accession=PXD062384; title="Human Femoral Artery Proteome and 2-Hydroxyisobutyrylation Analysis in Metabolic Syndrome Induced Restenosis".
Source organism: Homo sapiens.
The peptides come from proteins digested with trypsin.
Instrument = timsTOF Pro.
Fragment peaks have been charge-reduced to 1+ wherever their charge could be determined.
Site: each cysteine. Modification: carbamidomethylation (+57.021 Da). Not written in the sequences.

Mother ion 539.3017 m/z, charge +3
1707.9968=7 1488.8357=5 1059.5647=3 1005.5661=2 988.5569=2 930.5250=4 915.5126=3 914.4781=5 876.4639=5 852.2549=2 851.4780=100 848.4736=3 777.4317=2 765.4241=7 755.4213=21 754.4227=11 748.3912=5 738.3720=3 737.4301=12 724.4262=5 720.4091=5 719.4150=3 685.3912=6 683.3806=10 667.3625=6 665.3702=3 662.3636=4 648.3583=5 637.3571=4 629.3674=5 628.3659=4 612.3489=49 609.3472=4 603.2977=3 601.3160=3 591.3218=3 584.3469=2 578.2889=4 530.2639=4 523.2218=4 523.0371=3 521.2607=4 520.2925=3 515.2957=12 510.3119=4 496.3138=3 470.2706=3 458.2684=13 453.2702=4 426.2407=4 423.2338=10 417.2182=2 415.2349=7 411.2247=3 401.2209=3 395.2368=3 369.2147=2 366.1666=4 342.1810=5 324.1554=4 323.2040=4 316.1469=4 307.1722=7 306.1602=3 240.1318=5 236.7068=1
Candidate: KDVLTAHPAAPGPVSR
P(correct): 0.99
Mods: none
Calculated mass: 1614.8842 Da
Explained intensity: 54%
Bonds covered: 9 of 15
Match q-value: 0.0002
Protein match: SUN domain-containing protein 1 (SUN1, O94901)
Species: Homo sapiens
Observed mass: 1614.883 Da
Residues the ladder does not order: K1-V3, L4-T5, P13-R16
Assigned peaks: 851.4780 y(9)+, 612.3489 y(6)+, 458.2684 y(4)+, 737.4301 a(7)+, 515.2957 y(5)+, 754.4227 y(8)+, 423.2338 b(8)-NH3++, 683.3806 y(7)+, 765.4241 b(7)+, 748.3912 b(7)-NH3+, 628.3659 b(6)+, 426.2407 y(9)++, 637.3571 y(13)++, 915.5126 b(9)-H2O+, 665.3702 y(7)-H2O+, 1059.5647 y(11)+